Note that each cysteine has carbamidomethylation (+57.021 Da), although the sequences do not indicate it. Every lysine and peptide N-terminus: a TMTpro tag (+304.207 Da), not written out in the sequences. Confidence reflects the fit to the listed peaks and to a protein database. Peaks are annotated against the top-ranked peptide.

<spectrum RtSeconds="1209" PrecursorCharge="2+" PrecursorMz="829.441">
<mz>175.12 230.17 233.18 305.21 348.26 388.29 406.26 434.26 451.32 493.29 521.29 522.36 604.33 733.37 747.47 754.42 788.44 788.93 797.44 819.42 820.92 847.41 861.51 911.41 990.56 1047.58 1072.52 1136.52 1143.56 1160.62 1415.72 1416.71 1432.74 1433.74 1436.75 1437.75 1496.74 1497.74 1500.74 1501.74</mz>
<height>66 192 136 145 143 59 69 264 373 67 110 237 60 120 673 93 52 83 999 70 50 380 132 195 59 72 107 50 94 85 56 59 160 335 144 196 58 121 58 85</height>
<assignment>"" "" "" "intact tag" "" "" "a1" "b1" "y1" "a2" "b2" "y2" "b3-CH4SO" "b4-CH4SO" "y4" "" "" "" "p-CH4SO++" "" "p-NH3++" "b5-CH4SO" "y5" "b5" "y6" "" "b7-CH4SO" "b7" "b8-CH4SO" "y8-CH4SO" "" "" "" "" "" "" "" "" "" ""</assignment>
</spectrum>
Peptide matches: {"ESM[Oxidation]ENPQAK": "almost certain, 99%"}
Elemental formula: C57[13C]14H118N14[15N]4O24S
Share of listed intensity explained: 66%
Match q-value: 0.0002
Species: Homo sapiens
Measured neutral mass: 1656.867 Da
Order not shown by the fragments: P6-Q7

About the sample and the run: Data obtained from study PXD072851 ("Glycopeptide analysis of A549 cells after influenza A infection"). Recorded for this sample: organism: Homo sapiens; influenza A virus; strain: A549; material: cells; fraction: F13. The protein sample was treated with trypsin for digestion. Fragmented using HCD.